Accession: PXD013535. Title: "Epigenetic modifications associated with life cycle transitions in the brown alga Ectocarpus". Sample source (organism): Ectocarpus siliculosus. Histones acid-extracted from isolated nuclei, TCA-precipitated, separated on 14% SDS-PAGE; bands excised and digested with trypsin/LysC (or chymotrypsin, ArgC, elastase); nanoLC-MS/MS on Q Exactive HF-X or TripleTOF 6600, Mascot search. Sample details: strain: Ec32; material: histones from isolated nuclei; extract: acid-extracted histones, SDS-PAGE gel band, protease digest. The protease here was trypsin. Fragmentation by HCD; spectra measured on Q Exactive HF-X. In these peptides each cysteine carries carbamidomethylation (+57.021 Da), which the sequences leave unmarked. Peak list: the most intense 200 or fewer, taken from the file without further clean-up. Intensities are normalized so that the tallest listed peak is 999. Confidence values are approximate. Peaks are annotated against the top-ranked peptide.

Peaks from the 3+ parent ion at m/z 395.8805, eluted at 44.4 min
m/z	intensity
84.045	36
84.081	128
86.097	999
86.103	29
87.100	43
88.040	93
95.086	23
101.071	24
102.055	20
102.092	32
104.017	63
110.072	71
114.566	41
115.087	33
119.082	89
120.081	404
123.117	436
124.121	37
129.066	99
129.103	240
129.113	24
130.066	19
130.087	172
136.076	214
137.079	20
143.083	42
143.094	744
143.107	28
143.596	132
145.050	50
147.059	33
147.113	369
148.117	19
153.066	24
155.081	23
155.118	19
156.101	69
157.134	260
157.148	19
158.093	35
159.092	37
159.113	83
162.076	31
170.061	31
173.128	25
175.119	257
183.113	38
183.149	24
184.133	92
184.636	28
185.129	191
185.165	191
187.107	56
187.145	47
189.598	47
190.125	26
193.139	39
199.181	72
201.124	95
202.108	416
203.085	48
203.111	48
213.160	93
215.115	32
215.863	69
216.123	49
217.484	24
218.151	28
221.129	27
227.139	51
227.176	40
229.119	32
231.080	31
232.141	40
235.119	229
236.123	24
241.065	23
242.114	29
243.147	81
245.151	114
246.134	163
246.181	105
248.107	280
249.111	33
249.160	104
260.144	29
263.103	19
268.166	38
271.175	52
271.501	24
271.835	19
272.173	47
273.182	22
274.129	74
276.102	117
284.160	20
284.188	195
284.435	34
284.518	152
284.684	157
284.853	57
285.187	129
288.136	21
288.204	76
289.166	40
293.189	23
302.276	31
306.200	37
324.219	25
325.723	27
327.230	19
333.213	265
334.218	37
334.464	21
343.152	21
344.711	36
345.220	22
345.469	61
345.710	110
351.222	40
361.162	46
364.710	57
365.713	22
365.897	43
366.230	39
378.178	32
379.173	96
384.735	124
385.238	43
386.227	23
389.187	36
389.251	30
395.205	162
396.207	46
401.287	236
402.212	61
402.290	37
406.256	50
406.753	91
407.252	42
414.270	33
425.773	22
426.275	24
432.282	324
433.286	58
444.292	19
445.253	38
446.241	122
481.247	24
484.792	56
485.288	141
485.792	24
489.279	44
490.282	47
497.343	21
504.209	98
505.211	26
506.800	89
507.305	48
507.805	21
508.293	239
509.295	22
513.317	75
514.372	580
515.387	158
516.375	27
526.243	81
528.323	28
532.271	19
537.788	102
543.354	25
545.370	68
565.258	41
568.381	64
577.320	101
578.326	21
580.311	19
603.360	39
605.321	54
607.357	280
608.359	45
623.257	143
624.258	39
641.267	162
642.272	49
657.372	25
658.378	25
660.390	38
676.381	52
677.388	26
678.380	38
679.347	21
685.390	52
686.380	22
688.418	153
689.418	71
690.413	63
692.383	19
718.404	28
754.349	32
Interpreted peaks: Imm-K-NH3 at 84.08; Imm-L/I at 86.10; Imm-L/I 13C at 87.10; Imm-D at 88.04; Imm-H at 110.07; Imm-F at 120.08; y(1)-H2O at 129.10; y(1)-NH3 at 130.09; y(1) at 147.11; y(1) 13C at 148.12; b(2) at 235.12; b(2) 13C at 236.12; internal-PGS at 242.11; y(2) at 246.18; b(3)-H2O at 274.13; y(3) at 333.21; y(3) 13C at 334.22; b(4)-H2O at 361.16; b(4) at 379.17; y(4)-H2O at 414.27; y(4) at 432.28; y(4) 13C at 433.29; internal-PGSFD at 504.21; internal-PGSFD 13C at 505.21; b(5) at 526.24; y(5) at 545.37; b(6)-H2O at 623.26; b(6)-H2O 13C at 624.26; b(6) at 641.27; b(6) 13C at 642.27; y(6) at 660.39; b(7) at 754.35
Sequence: HPGSFDIVSVK - confident
Modifications: none
Molecular formula: C54H84N14O16
Calculated monoisotopic mass: 1184.6190 Da
Precursor error: +0.6 ppm
Cleavages seen: 8 of 10
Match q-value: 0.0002
From protein: 40S ribosomal protein S4 (Esi_0162_0045, D7FLZ5)
Position in protein: 201-211
Organism: Ectocarpus siliculosus
Observed mass: 1184.620 Da